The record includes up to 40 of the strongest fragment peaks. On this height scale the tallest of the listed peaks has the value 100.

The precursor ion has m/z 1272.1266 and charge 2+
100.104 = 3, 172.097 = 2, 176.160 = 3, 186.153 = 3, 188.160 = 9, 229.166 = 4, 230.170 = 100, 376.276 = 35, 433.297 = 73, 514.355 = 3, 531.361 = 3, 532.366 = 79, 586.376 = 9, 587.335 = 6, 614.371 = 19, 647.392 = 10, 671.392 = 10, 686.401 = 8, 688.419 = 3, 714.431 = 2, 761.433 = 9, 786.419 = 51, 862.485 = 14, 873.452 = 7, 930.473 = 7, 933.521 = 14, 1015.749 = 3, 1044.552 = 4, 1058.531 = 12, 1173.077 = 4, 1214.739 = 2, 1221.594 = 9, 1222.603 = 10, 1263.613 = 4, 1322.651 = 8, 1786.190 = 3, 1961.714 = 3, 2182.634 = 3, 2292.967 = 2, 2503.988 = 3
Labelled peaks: {"230.17": "cleaved tag", "532.37": "y3", "433.30": "y2", "786.42": "b5", "376.28": "y1", "614.37": "b3", "862.49": "y6", "933.52": "y7", "1058.53": "b8", "671.39": "b4", "647.39": "y4", "1222.60": "b9 isotope", "586.38": "a3", "1221.59": "b9", "761.43": "y5", "1322.65": "b10", "873.45": "b6", "930.47": "b7", "1044.55": "y8-NH3", "1263.61": "prec-NH3++", "514.36": "y3-H2O"}
Likeliest peptide: (+229.16)-VGK(+100.02)GDSGQYTC(+57.02)QATNDVGK(+229.16)
Estimated confidence: probable
Lower-ranked matches: none in contention
Mods: a TMT 6/10/11-plex tag on the N-terminus, succinylation on K3, carbamidomethylation on C11 and a TMT 6/10/11-plex tag on K19; Explained intensity: 88%; Bonds covered: 15 of 18; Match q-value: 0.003; Protein's organism: Mus musculus; Order not fixed by the main ion series: V1-K3, C11-Q12

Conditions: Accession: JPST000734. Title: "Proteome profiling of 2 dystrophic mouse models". Species sampled: Mus musculus. Conditions of this sample: strain: C57BL/6 background; material: tibialis anterior muscle; health: mixed: healthy and Duchenne muscular dystrophy models; time: 80 weeks of age; multiplexed genotypes: wild type, mdx, mdx52 (3 mice each); fraction: IEF fraction 14. The digestion used trypsin. The measurements used Q Exactive as the mass spectrometer and HCD for fragmentation.